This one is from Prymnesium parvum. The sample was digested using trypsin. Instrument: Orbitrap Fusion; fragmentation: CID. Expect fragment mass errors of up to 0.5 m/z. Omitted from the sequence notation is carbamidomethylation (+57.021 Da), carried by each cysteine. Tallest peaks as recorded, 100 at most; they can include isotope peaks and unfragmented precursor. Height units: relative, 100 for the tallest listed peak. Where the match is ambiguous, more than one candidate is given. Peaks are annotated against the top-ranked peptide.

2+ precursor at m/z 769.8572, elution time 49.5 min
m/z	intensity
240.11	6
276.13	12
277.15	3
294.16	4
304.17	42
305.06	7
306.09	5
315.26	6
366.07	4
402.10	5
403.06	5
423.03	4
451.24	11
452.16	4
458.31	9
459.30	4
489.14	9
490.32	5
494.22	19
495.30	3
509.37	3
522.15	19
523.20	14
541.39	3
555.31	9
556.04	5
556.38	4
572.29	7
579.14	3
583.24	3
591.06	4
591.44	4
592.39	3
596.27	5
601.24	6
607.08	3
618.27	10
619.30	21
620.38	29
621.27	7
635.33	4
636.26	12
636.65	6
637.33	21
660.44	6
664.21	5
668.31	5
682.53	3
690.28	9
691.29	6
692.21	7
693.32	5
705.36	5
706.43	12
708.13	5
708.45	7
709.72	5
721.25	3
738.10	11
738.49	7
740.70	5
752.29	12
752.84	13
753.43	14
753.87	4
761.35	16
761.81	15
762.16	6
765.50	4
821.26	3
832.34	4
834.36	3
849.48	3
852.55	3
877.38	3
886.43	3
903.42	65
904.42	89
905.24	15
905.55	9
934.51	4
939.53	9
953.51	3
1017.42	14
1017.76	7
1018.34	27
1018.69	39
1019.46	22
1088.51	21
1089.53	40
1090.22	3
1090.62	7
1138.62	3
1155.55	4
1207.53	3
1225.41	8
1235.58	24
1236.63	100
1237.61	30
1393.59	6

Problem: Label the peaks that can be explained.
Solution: [(276.13, "a3"), (304.17, "b3"), (315.26, "y3"), (451.24, "b4"), (489.14, "y5"), (494.22, "a5"), (522.15, "b5"), (601.24, "y6-NH3"), (618.27, "y6 or b6-H2O"), (619.30, "b6-NH3"), (636.26, "b6"), (761.81, "precursor-NH3(2+)"), (834.36, "b8"), (886.43, "y9-NH3"), (903.42, "y9"), (904.42, "b9-NH3"), (905.24, "b9-NH3 M+1"), (1017.42, "y10"), (1088.51, "y11"), (1207.53, "b12-NH3"), (1235.58, "y12")]

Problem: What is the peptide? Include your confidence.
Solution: M(+15.99)GVFANPTSESSPAK
Est. probability: 99%

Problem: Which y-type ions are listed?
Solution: y3, y5, y9, y10, y11 and y12.